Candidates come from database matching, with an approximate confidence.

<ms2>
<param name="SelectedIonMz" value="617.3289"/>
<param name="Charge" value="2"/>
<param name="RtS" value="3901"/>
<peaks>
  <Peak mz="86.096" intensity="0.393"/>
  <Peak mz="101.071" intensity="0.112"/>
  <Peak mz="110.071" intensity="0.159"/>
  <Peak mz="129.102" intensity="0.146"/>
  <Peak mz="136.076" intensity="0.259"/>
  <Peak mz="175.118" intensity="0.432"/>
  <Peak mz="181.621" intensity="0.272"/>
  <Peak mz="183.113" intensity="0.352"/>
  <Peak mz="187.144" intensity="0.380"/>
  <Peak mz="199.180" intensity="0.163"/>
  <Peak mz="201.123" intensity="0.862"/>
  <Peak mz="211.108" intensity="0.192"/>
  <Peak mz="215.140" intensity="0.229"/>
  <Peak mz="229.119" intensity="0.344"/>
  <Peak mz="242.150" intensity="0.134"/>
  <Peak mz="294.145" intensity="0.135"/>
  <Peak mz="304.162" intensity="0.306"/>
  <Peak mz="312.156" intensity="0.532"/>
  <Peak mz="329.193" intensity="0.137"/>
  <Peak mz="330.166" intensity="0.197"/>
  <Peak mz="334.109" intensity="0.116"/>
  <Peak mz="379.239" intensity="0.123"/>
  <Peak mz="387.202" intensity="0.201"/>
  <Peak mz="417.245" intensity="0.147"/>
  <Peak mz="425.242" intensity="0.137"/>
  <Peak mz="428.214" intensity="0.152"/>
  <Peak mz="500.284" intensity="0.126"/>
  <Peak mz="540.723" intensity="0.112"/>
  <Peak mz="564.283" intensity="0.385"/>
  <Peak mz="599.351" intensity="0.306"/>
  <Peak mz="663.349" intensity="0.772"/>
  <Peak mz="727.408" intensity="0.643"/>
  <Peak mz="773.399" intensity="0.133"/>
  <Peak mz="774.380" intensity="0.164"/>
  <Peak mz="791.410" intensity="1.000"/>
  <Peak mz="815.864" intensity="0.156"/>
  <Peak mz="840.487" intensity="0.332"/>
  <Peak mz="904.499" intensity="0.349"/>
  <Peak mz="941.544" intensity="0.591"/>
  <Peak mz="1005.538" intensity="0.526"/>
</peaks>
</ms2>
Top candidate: EVTLQVM(+15.99)LER
Reliability: almost certain
Modified residues: oxidation on M7 | Precursor mass error: -0.2 ppm | Share of listed intensity explained: 79% | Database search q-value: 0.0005
Fragment ions:
791.410 → y6
201.123 → a2
663.349 → y5
727.408 → y6-CH4SO
941.544 → y8-CH4SO
312.156 → b3-H2O
1005.538 → y8
175.118 → y1
86.096 → L/I immonium
564.283 → y4
187.144 → internal TL-CO
904.499 → y7
229.119 → b2
599.351 → y5-CH4SO
304.162 → y2
215.140 → internal TL
387.202 → y6-H2O²⁺
330.166 → b3
211.108 → b2-H2O
774.380 → y6-NH3
417.245 → y3
425.242 → b4-H2O
242.150 → internal LQ
773.399 → y6-H2O
500.284 → y4-CH4SO
101.071 → Q immonium

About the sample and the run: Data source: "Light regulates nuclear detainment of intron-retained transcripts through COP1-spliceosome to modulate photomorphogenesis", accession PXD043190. Sample: Arabidopsis thaliana. Sample details: genotype: DCS3 overexpression (HA tag); treatment: immunoprecipitation bait DCS3 (HA tag). Proteins were cut into peptides with trypsin. The fragmentation method was HCD, and the measurements were made on Orbitrap Fusion.